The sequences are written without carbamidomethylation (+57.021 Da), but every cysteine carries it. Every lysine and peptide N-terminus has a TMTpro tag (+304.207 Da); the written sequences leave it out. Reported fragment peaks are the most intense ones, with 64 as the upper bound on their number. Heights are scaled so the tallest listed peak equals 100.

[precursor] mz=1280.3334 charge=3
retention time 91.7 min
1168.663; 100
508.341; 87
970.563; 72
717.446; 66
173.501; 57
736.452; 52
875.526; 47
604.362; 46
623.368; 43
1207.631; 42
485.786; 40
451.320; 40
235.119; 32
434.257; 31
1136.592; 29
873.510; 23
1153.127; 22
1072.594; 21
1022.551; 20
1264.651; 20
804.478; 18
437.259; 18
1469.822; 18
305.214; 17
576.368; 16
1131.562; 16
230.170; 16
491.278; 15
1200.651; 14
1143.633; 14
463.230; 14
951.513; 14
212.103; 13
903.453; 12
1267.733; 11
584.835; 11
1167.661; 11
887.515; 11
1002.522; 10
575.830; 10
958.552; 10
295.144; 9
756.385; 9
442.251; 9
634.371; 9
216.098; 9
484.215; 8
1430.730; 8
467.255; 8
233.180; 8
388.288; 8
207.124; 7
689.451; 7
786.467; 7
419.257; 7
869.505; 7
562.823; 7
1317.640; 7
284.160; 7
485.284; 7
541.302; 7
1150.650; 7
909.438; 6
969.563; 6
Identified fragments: 451.320 y1 | 508.341 y2 | 623.368 y3 | 736.452 y4 | 873.510 y5 | 437.259 y5++ | 970.563 y6 | 485.786 y6++ | 1168.663 y8 | 584.835 y8++ | 1267.733 y9 | 634.371 y9++ | 1469.822 y11 | 434.257 b1 | 491.278 b2 | 604.362 b3 | 717.446 b4 | 804.478 b5 | 951.513 b6 | 1022.551 b7 | 1136.592 b8 | 1207.631 b9 | 1264.651 b10 | 1150.650 y8-H2O | 575.830 y8-H2O++ | 786.467 b5-H2O | 887.515 b6-CH4SO | 958.552 b7-CH4SO | 1072.594 b8-CH4SO | 1143.633 b9-CH4SO | 1200.651 b10-CH4SO | 576.368 a3 | 689.451 a4 | 207.124 internal-PH-CO | 212.103 internal-PN | 216.098 internal-NT | 235.119 internal-PH | 295.144 internal-FF | 463.230 internal-PHLD | 484.215 internal-PNTNG | 305.214 intact tag
Leading candidate: EGLLSM[Oxidation]ANAGPNTNGSQFFITTVPTPHLDGK
Conf.: 0.99
Close rivals: none
Error: -1.9 ppm; Backbone bonds with an ion: 19 of 30

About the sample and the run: The origin of the sample is Rattus norvegicus. Conditions of this sample: material: whole brain. Digest: trypsin. Mass spectrometer Orbitrap Fusion, fragmentation HCD.